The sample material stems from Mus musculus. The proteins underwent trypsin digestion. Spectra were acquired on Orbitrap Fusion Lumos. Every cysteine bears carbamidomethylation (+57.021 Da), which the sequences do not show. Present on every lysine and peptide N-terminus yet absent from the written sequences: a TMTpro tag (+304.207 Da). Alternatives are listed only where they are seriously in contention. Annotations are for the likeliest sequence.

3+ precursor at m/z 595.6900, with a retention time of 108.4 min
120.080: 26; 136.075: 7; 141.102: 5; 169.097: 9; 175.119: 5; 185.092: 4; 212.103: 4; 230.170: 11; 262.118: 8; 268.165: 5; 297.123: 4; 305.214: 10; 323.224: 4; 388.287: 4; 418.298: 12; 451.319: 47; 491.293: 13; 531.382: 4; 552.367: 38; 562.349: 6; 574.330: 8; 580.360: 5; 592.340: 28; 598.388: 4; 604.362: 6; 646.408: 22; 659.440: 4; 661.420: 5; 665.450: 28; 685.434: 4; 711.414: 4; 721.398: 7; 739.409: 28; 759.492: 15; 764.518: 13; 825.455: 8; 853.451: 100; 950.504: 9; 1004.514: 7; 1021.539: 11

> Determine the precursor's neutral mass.
Multiplying (m/z − 1.00728) by 3 gives a neutral mass of 1784.048 Da.

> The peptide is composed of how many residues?
Peptide length = 10 residues.

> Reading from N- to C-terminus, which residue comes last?
K, lysine.

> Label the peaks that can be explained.
120.08 F immonium | 141.10 int. PA-CO | 169.10 int. PA | 212.10 int. NP | 262.12 int. FN | 268.17 int. PAV | 305.21 tag ion | 451.32 y1 | 491.29 b1 | 552.37 y2 | 574.33 b2-H2O | 592.34 b2 | 665.45 y3 | 711.41 a3 | 721.40 b3-H2O | 739.41 b3 | 764.52 y4 | 825.46 a4 | 853.45 b4 | 950.50 b5 | 1004.51 b6-NH3 | 1021.54 b6

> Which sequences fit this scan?
WTFNPAVLTK - very high, 99%

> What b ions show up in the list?
b1, b2, b3, b4, b5 and b6.

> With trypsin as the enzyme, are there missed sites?
It has none.

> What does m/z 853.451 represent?
At m/z 853.451 the ion is b4, which denotes the first 4 residues (WTFN), charge 1+.